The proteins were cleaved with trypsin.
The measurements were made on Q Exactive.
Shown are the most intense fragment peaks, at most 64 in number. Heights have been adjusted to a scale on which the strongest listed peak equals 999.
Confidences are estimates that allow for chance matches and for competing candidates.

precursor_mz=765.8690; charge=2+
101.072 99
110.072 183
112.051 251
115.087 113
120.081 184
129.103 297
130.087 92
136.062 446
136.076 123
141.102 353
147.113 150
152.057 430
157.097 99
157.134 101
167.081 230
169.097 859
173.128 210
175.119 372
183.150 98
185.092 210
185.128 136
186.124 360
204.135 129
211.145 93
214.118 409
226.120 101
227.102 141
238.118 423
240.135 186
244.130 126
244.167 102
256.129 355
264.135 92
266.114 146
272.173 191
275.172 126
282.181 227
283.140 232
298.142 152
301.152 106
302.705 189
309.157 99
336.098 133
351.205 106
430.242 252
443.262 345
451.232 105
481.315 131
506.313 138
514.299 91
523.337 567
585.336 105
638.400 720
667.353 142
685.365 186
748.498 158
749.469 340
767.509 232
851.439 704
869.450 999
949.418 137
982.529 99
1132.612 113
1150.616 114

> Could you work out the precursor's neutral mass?
Using (m/z − 1.00728) × 2, the mass is 1529.723 Da.

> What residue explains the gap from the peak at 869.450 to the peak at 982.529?
Taking the difference yields 113.079, in agreement with leucine or isoleucine (L/I), residue mass 113.084.

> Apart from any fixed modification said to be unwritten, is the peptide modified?
Yes. What should be reported: phosphorylation on S3.

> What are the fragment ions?
175.119: y1 +R | 430.242: y4 +PTG | 685.365: y7 +PAS | 869.450: y9 +PS | 982.529: y10 +L | 1150.616: y12 +PA | 214.118: b2 +NV | 667.353: y7-H2O | 851.439: y9-H2O | 1132.612: y12-H2O | 283.140: b3-H3PO4 | 451.232: b5-H3PO4 | 186.124: a2 | 238.118: internal SPA-H2O | 256.129: internal SPA | 282.181: internal PAL | 336.098: internal S[Phospho]PA

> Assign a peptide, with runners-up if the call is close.
NVS[Phospho]PALPSPASPTGR [95%]

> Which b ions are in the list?
b2.

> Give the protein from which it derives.
PHD-type domain-containing protein (NCU00423, Q7RXT5), residues 709 to 723.

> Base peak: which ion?
m/z 869.450 is due to y9, that is, the last 9 residues (PSPASPTGR), charge 1+.